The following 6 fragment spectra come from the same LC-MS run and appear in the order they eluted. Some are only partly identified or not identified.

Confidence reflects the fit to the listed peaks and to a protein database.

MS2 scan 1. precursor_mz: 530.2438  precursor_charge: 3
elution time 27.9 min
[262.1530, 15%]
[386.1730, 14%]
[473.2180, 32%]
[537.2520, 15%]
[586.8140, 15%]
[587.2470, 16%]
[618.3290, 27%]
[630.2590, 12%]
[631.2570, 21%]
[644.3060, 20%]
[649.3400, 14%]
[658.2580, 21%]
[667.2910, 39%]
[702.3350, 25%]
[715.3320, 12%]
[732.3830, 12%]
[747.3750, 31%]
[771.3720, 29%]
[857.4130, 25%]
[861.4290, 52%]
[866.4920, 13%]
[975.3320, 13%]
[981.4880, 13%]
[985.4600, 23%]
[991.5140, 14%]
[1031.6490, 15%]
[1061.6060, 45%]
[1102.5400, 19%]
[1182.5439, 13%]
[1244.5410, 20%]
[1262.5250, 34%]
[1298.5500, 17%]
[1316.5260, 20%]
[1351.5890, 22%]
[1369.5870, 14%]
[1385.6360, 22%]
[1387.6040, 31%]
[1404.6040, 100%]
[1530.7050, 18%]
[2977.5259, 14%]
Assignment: ALAAGGYDVEKNNSR, carrying an aluminium ion in place of three protons (+23.958 Da) at an undetermined site
Estimated confidence: toss-up
Also possible: -
Ion assignments: 262.1530 (y2), 473.2180 (y4-17), 618.3290 (y5), 667.2910 (y12^2+), 747.3750 (y6), 1244.5410 (y11-18), 1262.5250 (y11), 1316.5260 (y12-17), 1387.6040 (y13-17), 1404.6040 (y13)

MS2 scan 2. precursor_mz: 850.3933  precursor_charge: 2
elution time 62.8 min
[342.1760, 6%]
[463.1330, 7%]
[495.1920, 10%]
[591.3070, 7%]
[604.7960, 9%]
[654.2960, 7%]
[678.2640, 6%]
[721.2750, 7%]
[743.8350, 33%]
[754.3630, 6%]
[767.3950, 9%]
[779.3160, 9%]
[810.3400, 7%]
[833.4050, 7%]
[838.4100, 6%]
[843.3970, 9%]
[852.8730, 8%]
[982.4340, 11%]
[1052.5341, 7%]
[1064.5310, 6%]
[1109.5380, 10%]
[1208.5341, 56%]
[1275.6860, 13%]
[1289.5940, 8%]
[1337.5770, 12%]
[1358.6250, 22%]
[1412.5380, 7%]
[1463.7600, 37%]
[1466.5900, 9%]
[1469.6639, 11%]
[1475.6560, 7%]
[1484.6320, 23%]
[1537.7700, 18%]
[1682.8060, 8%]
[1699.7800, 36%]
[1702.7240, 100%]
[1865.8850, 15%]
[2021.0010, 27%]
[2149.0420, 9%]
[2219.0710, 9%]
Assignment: NVQAEEM[Dioxidation]VEFSSGLK
Estimated confidence: toss-up
Also possible: -
Ion assignments: 342.1760 (b3), 743.8350 (y13^2+), 767.3950 (y7), 1358.6250 (y12), 1469.6639 (y13-17), 1699.7800 (prec)

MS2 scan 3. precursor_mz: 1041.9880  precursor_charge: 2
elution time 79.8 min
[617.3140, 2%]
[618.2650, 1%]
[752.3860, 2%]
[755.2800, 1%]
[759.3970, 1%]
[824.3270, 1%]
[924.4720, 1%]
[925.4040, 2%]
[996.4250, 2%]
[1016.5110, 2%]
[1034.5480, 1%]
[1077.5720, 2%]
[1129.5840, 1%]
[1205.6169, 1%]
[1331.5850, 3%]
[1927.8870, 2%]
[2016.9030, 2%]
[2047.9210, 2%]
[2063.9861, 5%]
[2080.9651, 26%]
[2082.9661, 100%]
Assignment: GPP[Oxidation]GVSGALATYAAENSDSFR
Estimated confidence: long shot
Also possible: -
Ion assignments: 752.3860 (b9), 924.4720 (b11), 925.4040 (y8), 996.4250 (y9), 1331.5850 (y12), 2082.9661 (prec)

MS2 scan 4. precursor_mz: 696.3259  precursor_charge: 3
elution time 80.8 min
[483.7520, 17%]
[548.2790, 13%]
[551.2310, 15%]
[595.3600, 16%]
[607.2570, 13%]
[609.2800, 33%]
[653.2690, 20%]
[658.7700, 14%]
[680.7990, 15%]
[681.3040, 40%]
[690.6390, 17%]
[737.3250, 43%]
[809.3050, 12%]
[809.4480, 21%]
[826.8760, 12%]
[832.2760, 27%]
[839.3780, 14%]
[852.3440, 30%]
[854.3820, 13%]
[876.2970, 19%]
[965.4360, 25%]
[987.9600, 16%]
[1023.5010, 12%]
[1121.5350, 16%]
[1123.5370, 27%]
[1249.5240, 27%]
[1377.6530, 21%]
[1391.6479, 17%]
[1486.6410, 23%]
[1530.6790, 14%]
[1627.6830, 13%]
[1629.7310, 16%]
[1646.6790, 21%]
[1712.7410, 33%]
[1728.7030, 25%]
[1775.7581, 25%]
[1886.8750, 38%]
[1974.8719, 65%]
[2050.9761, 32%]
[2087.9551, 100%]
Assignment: unknown

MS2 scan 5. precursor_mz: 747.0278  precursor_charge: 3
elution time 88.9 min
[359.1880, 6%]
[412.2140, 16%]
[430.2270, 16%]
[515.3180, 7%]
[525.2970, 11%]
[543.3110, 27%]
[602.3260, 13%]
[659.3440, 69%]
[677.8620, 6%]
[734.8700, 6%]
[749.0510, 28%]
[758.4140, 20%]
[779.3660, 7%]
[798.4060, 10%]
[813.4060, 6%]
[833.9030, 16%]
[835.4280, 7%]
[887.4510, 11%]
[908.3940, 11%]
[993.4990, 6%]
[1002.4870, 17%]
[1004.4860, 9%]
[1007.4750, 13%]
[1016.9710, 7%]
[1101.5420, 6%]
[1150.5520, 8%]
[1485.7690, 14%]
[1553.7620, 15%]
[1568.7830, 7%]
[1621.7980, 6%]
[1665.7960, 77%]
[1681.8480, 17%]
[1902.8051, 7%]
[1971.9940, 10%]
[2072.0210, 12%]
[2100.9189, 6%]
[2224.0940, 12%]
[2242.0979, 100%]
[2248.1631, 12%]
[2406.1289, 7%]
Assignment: unknown

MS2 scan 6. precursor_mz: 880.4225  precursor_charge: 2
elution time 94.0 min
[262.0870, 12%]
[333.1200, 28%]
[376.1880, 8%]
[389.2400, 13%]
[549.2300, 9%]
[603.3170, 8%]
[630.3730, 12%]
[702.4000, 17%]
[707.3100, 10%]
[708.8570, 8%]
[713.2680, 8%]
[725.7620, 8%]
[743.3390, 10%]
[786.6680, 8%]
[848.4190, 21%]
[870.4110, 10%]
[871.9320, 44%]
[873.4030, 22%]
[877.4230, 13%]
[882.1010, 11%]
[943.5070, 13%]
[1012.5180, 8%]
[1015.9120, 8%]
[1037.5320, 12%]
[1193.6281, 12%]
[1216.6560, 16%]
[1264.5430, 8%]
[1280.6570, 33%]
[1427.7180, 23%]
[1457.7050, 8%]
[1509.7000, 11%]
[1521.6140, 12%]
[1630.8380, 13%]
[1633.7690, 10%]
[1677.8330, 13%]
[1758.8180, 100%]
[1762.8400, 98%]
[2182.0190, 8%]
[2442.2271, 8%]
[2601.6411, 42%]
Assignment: M[Oxidation]NAFSGVM[Dioxidation]MLQLLEK
Estimated confidence: toss-up
Also possible: M[Oxidation]NAFSGVMM[Dioxidation]LQLLEK [toss-up]
Ion assignments for the first candidate: 262.0870 (b2), 333.1200 (b3), 389.2400 (y3), 630.3730 (y5), 848.4190 (prec-64^2+), 1037.5320 (y8), 1193.6281 (y10), 1280.6570 (y11), 1427.7180 (y12)

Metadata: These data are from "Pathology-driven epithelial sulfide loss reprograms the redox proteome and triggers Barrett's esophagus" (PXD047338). The sample originates from Homo sapiens. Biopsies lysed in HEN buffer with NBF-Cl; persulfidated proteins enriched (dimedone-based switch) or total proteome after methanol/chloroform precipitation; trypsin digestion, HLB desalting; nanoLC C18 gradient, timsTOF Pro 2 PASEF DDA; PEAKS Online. Conditions of this sample: material: esophageal biopsy. Proteolysis: trypsin. Recorded on timsTOF Pro 2.